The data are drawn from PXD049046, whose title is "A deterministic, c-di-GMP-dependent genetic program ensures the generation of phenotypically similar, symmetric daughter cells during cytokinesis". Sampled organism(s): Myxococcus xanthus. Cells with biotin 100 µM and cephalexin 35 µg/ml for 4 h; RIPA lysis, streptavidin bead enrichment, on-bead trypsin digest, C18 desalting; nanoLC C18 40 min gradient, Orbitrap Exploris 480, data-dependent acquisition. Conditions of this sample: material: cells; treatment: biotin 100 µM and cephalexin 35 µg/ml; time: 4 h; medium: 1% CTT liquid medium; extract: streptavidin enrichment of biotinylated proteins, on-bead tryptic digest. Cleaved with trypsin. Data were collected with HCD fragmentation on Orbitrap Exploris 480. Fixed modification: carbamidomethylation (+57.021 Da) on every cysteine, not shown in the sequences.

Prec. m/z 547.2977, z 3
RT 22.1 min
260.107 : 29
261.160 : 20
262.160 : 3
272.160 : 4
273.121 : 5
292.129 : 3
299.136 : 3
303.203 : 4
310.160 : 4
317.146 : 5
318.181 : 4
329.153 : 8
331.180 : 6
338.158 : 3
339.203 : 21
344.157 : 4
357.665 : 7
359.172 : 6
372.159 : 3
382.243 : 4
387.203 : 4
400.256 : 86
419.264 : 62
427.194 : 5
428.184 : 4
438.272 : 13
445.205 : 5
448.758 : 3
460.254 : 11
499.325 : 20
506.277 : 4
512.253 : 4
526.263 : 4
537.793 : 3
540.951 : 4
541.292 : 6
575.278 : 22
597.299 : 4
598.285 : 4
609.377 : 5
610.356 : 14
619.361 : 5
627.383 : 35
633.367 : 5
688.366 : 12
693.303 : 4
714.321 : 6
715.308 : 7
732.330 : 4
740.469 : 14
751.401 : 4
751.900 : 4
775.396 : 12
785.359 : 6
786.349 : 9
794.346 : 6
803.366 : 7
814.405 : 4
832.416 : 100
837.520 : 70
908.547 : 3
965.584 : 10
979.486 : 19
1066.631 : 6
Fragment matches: y3 (303.20), y4 (400.26), y5 (499.33), y6 (627.38), y7 (740.47), y8 (837.52), y8^2 (419.26), y9 (908.55), y10 (965.58), y11 (1066.63), b3 (260.11), b4 (359.17), b8 (732.33), b9 (803.37), y4-H2O (382.24), y6-NH3 (610.36), b8-H2O (714.32), b8-NH3 (715.31), b9-H2O (785.36), b9-NH3 (786.35), a4 (331.18), precursor-H2O^3 (541.29), internal AVT (272.16), internal NTG (273.12), internal TNT-H2O (299.14), internal TNT (317.15), internal PIQ (339.20), internal NTGA (344.16), internal PIQV (438.27)
Possible identities: {"GMAVTNTGAPIQVPVGK": 0.99}
Molecular formula: C71H122N20O22S
Error: -3.1 ppm
Matched intensity: 60%
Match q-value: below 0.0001
From protein: ATP synthase subunit beta (atpD, Q1CX36)
Protein positions: 76-92
Probably mixed in: LFGSIDAVDR (2+, m/z 546.79): b2 (261.16), b3 (318.18), y4 (460.25), y5 (575.28), y6 (688.37), y7 (775.40), y8 (832.42), y9 (979.49)